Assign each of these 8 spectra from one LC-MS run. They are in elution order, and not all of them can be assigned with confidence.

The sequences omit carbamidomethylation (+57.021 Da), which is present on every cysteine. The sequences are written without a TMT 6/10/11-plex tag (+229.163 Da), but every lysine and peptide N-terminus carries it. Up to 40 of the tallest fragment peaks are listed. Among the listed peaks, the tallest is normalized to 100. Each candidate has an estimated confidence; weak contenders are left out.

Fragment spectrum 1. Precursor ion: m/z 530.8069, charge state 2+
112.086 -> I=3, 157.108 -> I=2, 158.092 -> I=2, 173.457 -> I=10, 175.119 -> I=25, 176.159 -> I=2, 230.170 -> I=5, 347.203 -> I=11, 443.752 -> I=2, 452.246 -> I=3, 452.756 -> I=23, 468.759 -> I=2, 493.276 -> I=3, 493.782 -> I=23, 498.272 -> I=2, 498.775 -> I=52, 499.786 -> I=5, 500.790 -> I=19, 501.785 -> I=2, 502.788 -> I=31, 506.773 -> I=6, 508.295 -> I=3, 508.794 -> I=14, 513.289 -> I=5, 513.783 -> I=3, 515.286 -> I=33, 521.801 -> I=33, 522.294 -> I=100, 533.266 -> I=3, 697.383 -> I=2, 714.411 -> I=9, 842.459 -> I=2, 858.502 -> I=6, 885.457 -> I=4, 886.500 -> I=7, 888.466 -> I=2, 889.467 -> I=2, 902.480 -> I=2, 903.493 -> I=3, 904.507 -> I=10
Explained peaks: nothing assigned
ID: unknown
Neutral mass: 1059.599 Da

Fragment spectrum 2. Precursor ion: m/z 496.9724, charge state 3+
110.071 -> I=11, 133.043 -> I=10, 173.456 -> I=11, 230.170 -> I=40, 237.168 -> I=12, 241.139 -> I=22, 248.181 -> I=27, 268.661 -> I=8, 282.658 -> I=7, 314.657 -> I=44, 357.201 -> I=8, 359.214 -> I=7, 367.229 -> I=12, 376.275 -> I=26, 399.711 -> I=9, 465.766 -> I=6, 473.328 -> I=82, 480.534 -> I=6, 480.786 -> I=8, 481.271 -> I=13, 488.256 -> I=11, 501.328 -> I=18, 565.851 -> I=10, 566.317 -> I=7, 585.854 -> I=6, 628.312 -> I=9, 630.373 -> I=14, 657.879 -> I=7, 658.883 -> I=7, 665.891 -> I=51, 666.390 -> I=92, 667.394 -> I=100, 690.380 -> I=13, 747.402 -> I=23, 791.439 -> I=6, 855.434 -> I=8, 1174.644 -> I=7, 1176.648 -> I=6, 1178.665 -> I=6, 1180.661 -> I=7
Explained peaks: cleaved tag = 230.170 | b(1) = 359.214 | y(1) = 376.275 | b(2) = 488.256 | y(5) 2+ = 501.328 | y(6) 2+ = 565.851
ID: EEGPNKK (30%) or EEKPNGK (15%) or something unlisted (55%)
The evidence is split between these peptides.
Neutral mass: 1487.895 Da
Likely interfering peptide: HNM(+15.99)LGGCPK (3+, m/z 496.60): y(2) = 473.328 | b(2) = 481.271 | b(3) = 628.312 | y(4) = 690.380 | y(5) = 747.402 | b(6) = 855.434

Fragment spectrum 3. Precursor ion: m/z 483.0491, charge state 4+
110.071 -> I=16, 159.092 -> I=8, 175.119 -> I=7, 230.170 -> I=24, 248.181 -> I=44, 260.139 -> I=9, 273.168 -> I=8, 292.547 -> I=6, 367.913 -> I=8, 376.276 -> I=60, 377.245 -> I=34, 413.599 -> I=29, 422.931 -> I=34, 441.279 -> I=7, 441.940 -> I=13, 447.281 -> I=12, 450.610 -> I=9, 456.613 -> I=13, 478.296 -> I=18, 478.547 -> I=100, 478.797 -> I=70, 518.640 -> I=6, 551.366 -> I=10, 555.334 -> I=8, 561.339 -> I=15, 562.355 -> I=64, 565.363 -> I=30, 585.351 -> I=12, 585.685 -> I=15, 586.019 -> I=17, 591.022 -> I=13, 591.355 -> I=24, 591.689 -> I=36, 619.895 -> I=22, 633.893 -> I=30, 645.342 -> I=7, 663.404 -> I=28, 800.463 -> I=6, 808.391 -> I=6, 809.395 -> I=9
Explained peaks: nothing assigned
ID: unknown
Neutral mass: 1928.167 Da

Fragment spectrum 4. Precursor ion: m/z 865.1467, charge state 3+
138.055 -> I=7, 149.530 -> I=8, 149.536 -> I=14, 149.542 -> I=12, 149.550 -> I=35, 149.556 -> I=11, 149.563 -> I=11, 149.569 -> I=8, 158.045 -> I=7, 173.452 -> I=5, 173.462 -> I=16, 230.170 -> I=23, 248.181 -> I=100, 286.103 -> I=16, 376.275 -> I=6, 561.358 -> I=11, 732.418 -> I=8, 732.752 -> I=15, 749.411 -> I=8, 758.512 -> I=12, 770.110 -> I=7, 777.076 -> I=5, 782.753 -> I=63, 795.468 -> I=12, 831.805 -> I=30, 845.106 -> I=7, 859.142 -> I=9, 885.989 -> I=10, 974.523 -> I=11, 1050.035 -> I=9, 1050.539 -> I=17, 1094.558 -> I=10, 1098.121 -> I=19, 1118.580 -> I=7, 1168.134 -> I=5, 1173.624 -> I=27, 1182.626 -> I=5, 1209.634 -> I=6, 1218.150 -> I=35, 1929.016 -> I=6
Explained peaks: nothing assigned
ID: unknown
Neutral mass: 2592.418 Da

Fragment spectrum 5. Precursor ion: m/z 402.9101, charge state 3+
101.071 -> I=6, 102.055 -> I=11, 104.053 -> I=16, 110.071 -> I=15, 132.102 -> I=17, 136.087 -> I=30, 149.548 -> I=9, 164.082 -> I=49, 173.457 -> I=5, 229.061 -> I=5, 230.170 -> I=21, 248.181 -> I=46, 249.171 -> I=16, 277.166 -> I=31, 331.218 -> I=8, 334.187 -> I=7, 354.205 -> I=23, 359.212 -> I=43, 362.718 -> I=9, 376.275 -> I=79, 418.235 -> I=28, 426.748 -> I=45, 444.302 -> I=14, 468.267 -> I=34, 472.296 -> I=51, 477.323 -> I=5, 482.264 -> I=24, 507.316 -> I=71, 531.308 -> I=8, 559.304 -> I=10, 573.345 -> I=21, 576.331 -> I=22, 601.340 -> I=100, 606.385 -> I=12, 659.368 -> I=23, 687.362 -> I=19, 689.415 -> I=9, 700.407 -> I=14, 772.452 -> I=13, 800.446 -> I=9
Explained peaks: nothing assigned
ID: unassigned
Neutral mass: 1205.708 Da

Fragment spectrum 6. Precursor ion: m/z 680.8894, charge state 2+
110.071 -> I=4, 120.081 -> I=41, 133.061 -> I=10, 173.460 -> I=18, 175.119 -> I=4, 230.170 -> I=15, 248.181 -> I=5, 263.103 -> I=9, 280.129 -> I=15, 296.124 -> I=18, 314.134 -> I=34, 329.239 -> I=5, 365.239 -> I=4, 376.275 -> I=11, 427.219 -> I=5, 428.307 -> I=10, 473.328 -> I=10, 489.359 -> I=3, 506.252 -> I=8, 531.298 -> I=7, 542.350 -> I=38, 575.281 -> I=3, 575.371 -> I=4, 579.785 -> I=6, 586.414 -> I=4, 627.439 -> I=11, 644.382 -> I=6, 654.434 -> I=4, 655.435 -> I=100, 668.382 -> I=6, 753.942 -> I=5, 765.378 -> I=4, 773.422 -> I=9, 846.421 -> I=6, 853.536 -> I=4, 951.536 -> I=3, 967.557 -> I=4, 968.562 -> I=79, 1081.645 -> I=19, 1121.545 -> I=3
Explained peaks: nothing assigned
ID: no confident match
Neutral mass: 1359.764 Da

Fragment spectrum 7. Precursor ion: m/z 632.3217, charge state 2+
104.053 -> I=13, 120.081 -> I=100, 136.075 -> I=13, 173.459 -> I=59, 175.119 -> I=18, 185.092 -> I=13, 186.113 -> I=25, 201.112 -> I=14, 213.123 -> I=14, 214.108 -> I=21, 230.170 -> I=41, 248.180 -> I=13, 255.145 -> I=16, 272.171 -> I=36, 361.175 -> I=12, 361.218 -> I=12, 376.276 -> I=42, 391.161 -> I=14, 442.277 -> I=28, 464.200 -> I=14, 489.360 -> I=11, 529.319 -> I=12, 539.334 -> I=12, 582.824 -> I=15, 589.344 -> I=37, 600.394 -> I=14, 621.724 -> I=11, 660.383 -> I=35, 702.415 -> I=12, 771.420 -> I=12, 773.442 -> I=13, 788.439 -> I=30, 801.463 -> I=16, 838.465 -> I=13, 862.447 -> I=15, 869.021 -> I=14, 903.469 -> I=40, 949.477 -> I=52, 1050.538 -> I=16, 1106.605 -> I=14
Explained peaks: nothing assigned
ID: no peptide assigned
Neutral mass: 1262.629 Da

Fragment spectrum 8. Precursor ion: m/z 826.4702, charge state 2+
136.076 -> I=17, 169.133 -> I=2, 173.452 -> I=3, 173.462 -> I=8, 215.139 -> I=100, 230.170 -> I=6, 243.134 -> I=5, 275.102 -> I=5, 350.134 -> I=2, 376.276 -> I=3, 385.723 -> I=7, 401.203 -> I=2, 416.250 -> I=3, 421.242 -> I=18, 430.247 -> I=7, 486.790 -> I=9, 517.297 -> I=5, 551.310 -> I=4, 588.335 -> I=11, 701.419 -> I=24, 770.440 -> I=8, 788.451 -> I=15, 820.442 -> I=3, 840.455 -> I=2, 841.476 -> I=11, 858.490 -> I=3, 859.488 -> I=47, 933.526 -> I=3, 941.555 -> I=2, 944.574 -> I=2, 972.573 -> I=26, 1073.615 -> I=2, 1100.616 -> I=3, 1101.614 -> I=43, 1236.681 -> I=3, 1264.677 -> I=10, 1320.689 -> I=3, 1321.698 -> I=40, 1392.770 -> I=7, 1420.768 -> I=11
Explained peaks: nothing assigned
ID: none found
Neutral mass: 1650.926 Da

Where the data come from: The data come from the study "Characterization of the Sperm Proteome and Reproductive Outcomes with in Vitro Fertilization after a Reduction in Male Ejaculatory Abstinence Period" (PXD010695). Biological source: Homo sapiens. Conditions of this sample: material: sperm from semen; clinical group: normal. Proteins were cut into peptides with trypsin. The fragmentation method was HCD, and the measurements were made on Orbitrap Fusion.